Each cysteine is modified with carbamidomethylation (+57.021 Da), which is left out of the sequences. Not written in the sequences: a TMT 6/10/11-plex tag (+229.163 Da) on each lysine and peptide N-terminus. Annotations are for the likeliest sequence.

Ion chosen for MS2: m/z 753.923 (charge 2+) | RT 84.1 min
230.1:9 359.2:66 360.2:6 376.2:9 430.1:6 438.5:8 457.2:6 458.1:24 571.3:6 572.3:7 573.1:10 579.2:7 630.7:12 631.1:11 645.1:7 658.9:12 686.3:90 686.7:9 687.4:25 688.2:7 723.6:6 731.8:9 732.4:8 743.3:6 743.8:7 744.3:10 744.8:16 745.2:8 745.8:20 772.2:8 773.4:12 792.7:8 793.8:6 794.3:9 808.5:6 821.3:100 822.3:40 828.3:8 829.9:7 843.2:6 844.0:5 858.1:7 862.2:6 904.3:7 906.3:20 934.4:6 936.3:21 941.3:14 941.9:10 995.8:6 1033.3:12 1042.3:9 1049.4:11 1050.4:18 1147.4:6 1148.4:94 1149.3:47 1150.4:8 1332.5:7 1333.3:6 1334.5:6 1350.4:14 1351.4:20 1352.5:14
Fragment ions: y7 821.3, y10 or b8 1148.4, b4 686.3, y3 or b1 359.2, y7 isotope 822.3, b2 458.1, y8 936.3, precursor-H2O(2+) 744.8, b7 1033.3, b5 773.4, y9 1049.4, b10 1332.5, y4-NH3 457.2, a2 430.1, b3 571.3
Best candidate: EVLDSFLDLAR 99%
Chemical formula: C65[13C]4H112N15[15N]O21; Explained intensity: 51%; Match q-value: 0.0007; From protein: Neutral amino acid transporter B(0) (SLC1A5, Q15758)

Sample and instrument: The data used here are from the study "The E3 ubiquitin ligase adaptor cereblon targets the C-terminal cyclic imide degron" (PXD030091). The study covers Homo sapiens and Bos taurus. Sample details: strain: MM.1S; material: cells. The peptides come from proteins digested with trypsin. Spectra were acquired by CID fragmentation; the instrument was Orbitrap Fusion Lumos. The fragment scans are low resolution (about ±0.5 m/z).